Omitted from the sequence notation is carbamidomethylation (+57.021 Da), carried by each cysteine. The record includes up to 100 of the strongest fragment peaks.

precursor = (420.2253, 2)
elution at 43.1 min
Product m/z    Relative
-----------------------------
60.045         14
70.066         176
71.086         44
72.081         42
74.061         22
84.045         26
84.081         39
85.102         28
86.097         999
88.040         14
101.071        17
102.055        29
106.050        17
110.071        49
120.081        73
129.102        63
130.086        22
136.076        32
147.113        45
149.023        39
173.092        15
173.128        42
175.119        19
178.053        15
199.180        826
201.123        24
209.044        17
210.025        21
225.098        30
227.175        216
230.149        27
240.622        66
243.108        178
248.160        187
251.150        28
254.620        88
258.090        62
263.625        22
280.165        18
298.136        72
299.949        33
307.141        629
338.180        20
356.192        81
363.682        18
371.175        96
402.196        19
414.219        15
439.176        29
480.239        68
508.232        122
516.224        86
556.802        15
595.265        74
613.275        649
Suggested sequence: LLPCLHS
Est. probability: 99%
Elemental formula: C37H62N10O10S | Theoretical neutral mass: 838.4371 Da | Explained intensity: 78% | Observed mass: 838.436 Da | Termini: one end was not made by the enzyme | Residues whose order the peaks leave open: none
Fragment assignments: immonium S = 60.045, immonium P = 70.066, immonium L/I = 86.097, y1-H2O = 88.040, y1 = 106.050, immonium H = 110.071, a2 = 199.180, y2-H2O = 225.098, b2 = 227.175, y2 = 243.108, internal-LH = 251.150, internal-PC = 258.090, y5-H2O++ = 298.136, y5++ = 307.141, y3-H2O = 338.180, y3 = 356.192, y6++ = 363.682, internal-LPC = 371.175, internal-PCLH = 508.232, y4 = 516.224, y5-H2O = 595.265, y5 = 613.275

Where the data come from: The analysed material came from Homo sapiens. Sample details: strain: HEK293T; material: cells; genotype: FLAG-KAP1 overexpression. The peptides result from digestion with trypsin. Fragmentation by HCD; spectra measured on Q Exactive.